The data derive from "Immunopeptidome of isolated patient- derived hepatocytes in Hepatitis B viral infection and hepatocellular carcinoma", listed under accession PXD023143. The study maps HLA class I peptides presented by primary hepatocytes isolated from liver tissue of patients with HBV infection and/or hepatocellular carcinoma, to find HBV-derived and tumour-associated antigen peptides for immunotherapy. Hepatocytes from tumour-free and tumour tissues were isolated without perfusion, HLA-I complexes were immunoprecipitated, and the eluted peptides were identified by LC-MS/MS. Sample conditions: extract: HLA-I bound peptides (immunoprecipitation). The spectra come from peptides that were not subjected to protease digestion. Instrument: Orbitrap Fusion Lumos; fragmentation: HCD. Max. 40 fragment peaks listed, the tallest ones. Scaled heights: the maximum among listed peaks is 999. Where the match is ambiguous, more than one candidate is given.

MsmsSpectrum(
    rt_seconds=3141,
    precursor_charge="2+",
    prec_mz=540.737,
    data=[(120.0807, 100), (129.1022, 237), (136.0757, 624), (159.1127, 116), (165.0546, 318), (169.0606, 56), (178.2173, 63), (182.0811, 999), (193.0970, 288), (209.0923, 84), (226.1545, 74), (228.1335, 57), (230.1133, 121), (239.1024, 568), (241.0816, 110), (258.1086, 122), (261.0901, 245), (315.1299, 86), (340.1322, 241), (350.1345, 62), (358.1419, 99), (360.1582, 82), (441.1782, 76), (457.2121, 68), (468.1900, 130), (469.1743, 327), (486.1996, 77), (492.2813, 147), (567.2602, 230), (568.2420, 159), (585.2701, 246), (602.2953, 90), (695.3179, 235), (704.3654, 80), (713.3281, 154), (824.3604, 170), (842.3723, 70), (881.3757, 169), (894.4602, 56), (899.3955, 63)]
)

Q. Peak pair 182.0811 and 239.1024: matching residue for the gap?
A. The gap is 57.0213, which matches glycine (G), residue mass 57.0215.

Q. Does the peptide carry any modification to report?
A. The answer is no.

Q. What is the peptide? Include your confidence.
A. QPMEVQEGY
Posterior probability: 0.99

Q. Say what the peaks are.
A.
* 182.0811 = y1
* 239.1024 = y2
* 486.1996 = b4
* 585.2701 = b5
* 713.3281 = b6
* 842.3723 = b7
* 899.3955 = b8
* 350.1345 = y3-H2O
* 209.0923 = b2-NH3
* 340.1322 = b3-NH3
* 468.1900 = b4-H2O
* 469.1743 = b4-NH3
* 567.2602 = b5-H2O
* 568.2420 = b5-NH3
* 695.3179 = b6-H2O
* 824.3604 = b7-H2O
* 881.3757 = b8-H2O
* 228.1335 = internal-VQ
* 230.1133 = internal-QE-CO
* 258.1086 = internal-QE
* 261.0901 = internal-ME
* 315.1299 = internal-QEG
* 358.1419 = internal-PME
* 360.1582 = internal-MEV
* 457.2121 = internal-PMEV
* 136.0757 = Y immonium

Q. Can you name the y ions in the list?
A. y1 and y2.

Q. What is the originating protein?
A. Transcription intermediary factor 1-beta (TRIM28, Q13263), residues 441 to 449.

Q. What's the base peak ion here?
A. The ion y1 gives the peak at m/z 182.0811; it corresponds to the last residue (Y), charge 1+.